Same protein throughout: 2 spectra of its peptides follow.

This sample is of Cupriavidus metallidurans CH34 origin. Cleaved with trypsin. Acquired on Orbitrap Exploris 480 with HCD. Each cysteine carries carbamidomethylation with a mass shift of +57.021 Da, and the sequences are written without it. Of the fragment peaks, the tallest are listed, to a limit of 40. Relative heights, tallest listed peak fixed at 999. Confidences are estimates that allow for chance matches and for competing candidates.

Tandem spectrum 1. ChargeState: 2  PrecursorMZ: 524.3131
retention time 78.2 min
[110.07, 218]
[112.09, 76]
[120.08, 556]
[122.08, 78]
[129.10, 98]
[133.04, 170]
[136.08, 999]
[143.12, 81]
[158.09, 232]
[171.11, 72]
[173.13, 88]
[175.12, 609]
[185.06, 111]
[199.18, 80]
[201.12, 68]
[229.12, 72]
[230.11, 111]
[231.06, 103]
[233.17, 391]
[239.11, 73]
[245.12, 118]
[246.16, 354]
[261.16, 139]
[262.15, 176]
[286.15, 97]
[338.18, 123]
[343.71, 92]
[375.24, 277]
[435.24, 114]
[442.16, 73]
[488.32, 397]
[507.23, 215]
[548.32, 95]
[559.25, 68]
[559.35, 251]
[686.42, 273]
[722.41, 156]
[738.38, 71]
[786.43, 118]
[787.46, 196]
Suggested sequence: FITPTLVTR
Certainty: confident
Fragment assignments: 175.12 = y1; 120.08 = imm. F; 488.32 = y4; 233.17 = a2; 375.24 = y3; 686.42 = y6; 158.09 = y1-NH3; 787.46 = y7; 261.16 = b2; 343.71 = y6^2; 173.13 = int(VT-CO); 112.09 = imm. R-NH3; 201.12 = int(VT)

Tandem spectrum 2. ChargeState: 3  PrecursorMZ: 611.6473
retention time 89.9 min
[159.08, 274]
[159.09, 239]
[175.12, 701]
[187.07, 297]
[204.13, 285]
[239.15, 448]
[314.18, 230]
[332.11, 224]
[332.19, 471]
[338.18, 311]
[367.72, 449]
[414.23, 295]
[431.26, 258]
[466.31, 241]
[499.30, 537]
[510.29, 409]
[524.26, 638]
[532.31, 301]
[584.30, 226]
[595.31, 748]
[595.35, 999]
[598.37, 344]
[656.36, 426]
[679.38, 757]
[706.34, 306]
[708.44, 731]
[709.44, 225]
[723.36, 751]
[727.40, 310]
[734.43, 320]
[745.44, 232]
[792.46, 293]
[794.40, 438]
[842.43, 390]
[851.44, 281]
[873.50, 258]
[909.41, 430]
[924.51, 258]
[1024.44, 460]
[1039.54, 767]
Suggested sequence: VRPLELTDDAQAWYR
Certainty: confident
Fragment assignments: 595.35 = b5; 1039.54 = b9; 723.36 = y5; 595.31 = y4; 708.44 = b6; 175.12 = y1; 524.26 = y3; 1024.44 = y8; 239.15 = b2-NH3; 794.40 = y6; 909.41 = y7; 338.18 = y2; 706.34 = y5-NH3; 187.07 = int(DA); 792.46 = b7-NH3; 159.08 = int(DA-CO); 924.51 = b8; 466.31 = b4; 159.09 = imm. W; 332.11 = int(TDD)

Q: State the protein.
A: Glutathione synthetase (gshB, Q1LRU7).

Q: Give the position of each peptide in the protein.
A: VRPLELTDDAQAWYR (53-67), FITPTLVTR (133-141).

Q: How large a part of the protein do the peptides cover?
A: Covered: 24 of 317 residues = 8%.